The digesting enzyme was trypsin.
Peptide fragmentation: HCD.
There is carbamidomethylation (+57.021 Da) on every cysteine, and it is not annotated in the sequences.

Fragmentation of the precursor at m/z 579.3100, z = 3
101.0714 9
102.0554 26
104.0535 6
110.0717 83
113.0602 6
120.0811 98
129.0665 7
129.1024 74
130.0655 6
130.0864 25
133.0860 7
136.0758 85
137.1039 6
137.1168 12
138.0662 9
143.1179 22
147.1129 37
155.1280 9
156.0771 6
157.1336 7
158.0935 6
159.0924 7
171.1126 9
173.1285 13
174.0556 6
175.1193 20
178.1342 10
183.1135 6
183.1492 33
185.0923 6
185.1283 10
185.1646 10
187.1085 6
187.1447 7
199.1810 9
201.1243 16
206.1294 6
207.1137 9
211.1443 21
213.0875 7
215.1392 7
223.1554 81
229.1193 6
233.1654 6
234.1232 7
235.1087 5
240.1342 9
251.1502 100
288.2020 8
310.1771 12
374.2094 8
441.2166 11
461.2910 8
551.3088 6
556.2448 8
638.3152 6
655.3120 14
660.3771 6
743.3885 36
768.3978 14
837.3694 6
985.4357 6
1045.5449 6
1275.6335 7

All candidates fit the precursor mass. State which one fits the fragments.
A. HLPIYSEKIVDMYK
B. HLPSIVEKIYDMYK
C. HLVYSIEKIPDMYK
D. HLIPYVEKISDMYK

Option A: HLPIYSEKIVDMYK. The matched b and y ions number 11 for A, 6 for B, 6 for C and 9 for D.

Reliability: very high, 99%
Annotated peaks: b2 at 251.1502; imm(Y) at 136.0758; imm(H) at 110.0717; a2 at 223.1554; y1-H2O at 129.1024; y1 at 147.1129; y12++ at 743.3885; internal LP-CO at 183.1492; imm(E) at 102.0554; y1-NH3 at 130.0864; internal LP at 211.1443; y5 at 655.3120; y6 at 768.3978; y2 at 310.1771; y3 at 441.2166; y4 at 556.2448; b4 at 461.2910; internal PIY at 374.2094; y10 at 1275.6335; y10++ at 638.3152; imm(M) at 104.0535